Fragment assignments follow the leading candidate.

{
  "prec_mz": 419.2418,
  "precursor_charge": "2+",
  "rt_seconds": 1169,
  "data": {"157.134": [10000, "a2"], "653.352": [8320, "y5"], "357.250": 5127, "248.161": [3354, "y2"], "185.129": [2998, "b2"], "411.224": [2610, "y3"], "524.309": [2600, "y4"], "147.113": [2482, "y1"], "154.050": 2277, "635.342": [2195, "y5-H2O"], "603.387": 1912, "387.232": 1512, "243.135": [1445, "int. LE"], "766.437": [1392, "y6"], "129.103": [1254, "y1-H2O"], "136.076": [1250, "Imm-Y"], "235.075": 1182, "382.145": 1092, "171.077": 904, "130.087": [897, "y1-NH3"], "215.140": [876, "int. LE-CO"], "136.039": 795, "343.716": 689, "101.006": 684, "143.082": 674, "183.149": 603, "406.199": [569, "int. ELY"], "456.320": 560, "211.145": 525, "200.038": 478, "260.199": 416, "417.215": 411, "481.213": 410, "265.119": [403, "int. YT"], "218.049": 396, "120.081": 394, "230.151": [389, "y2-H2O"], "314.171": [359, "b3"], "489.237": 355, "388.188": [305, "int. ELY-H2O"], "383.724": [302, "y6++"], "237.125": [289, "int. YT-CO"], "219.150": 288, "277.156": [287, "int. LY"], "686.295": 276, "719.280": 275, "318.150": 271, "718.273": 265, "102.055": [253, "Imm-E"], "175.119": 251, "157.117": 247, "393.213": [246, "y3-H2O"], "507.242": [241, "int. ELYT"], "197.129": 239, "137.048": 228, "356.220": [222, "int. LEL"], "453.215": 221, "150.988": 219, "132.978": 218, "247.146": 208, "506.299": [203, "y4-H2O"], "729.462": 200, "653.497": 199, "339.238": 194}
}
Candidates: {"ALELYTK": 0.99}
Elemental formula: C39H64N8O12; Precursor error: +5.6 ppm; Share of listed intensity explained: 64%; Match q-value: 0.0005; Protein: Imidazole glycerol phosphate synthase subunit HisH 1 (hisH1, P61782); Location: 18-24; Taxon: Methanococcus maripaludis; Observed mass: 836.469 Da

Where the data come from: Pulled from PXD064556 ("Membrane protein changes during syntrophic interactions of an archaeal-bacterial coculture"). Species listed for the study: Nitratidesulfovibrio vulgaris str. Hildenborough and Methanococcus maripaludis S2. Recorded for this sample: treatment: monoculture; material: whole cells; medium: CCMA medium, anaerobic, 37 °C; time: stationary phase. Proteins were cut into peptides with trypsin. Spectra were acquired by HCD fragmentation; the instrument was Orbitrap Exploris 480.